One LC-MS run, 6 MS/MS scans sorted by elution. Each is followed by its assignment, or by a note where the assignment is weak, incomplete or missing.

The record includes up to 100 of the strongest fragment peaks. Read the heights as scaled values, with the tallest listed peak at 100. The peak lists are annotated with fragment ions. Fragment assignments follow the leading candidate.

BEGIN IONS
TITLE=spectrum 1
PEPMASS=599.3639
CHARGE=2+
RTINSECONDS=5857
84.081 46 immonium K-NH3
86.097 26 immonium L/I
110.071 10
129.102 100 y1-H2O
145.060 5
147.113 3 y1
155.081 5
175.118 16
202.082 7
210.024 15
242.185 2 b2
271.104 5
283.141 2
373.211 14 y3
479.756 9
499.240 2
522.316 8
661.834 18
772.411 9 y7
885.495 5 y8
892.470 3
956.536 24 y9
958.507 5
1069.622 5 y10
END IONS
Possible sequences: {"KLALSLQAPEK": "95%"}

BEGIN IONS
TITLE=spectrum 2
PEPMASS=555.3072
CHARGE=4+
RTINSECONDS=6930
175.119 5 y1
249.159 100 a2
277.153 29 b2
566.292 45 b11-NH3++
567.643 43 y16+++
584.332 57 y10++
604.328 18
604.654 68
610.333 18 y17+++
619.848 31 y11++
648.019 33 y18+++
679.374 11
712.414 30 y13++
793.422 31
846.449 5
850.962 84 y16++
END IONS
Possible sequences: {"LYLQGGYGKAPGVVNEQLRR": "90%"}

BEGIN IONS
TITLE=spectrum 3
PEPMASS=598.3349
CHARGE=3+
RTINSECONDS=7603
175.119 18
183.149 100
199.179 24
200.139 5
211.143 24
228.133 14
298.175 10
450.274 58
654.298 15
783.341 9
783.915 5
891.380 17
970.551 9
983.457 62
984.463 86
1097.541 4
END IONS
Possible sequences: none found

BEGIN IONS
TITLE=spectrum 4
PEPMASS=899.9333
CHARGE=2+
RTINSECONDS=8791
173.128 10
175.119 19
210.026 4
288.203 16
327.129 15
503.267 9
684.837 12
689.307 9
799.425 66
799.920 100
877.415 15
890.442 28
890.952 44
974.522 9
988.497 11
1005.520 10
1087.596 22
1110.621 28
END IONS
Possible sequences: no reliable match

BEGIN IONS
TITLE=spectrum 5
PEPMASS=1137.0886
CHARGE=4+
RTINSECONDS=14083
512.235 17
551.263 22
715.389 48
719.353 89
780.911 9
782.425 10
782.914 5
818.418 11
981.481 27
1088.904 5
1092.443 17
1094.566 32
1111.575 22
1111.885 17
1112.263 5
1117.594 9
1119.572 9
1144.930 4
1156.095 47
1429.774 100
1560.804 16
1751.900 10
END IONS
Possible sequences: unassigned

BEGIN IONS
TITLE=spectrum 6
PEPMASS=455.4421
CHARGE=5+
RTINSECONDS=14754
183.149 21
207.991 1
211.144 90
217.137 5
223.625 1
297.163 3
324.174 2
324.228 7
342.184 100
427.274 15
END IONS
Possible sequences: unidentified

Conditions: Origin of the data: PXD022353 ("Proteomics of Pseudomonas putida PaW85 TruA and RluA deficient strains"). Species: Pseudomonas putida KT2440. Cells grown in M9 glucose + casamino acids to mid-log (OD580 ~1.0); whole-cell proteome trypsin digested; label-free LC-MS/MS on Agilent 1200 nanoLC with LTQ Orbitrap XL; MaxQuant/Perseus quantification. Sample conditions: strain: PaW85 (KT2440 isogenic); material: whole cells; genotype: wild type; medium: M9 glucose + casamino acids; time: mid-log phase. The protease used was trypsin. The peptides were measured on LTQ Orbitrap XL.